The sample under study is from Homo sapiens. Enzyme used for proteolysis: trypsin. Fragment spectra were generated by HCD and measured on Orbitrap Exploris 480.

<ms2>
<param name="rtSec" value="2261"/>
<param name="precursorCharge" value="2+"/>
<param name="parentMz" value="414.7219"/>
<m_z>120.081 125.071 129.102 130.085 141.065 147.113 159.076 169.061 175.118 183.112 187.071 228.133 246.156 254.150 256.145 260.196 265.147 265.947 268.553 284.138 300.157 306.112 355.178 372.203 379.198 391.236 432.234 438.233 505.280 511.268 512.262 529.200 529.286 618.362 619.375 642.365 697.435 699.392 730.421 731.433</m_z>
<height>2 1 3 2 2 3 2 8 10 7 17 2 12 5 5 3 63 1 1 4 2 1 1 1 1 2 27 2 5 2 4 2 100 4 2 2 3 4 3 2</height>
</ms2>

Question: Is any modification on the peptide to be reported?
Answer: No, none to report.

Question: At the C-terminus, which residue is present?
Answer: That is arginine (R).

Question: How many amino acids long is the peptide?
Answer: 7 amino acid residues.

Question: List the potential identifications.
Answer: EGLPWAR (0.99)

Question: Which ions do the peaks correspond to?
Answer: 175.12 (y1) | 246.16 (y2) | 432.23 (y3) | 529.29 (y4) | 265.15 (y4++) | 642.37 (y5) | 699.39 (y6) | 187.07 (b2) | 300.16 (b3) | 512.26 (y4-NH3) | 169.06 (b2-H2O) | 379.20 (b4-H2O) | 159.08 (a2) | 256.15 (int PW-CO) | 284.14 (int PW) | 355.18 (int PWA)

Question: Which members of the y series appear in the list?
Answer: y1, y2, y3, y4, y5 and y6.

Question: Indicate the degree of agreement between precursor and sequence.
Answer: The m/z should be 414.7218 in theory, so the error is +0.3 ppm.

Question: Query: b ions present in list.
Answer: b2 and b3.